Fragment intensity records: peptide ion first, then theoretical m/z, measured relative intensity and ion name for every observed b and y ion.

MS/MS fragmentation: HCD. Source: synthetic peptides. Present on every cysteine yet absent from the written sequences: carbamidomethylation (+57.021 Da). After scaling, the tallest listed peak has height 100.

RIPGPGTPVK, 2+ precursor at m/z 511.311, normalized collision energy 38
147.113 49 y1
246.181 12 y2
261.163 2 b5++
270.192 22 b2
289.674 7 b6++
340.198 16 b7++
343.234 33 y3
376.719 2 y8++
388.724 3 b8++
424.267 28 b4
444.282 2 y4
521.319 1 b5
578.341 29 b6
598.356 4 y6
655.377 3 y7
679.389 100 b7
752.430 10 y8
776.441 3 b8
875.510 15 b9

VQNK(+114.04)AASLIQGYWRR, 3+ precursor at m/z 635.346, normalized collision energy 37
175.119 21 y1
228.134 22 b2
342.177 2 b3
369.196 3 y5++
433.225 3 y6++
489.767 5 y7++
517.299 2 y3
546.309 4 y8++
589.825 18 y9++
625.344 59 y10++
660.862 100 y11++
737.384 6 y5
781.931 34 y12++
787.410 3 b13++
838.953 63 y13++
865.443 6 y6
902.982 8 y14++
978.527 3 y7
1249.680 2 y10
1320.717 2 y11

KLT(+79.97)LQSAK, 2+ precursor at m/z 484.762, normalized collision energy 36
147.113 97 y1
218.150 43 y2
242.186 100 b2
305.182 89 y3
423.200 6 b3
433.241 37 y4
536.284 6 b4
546.325 71 y5
664.343 6 b5
751.375 6 b6
840.423 3 y7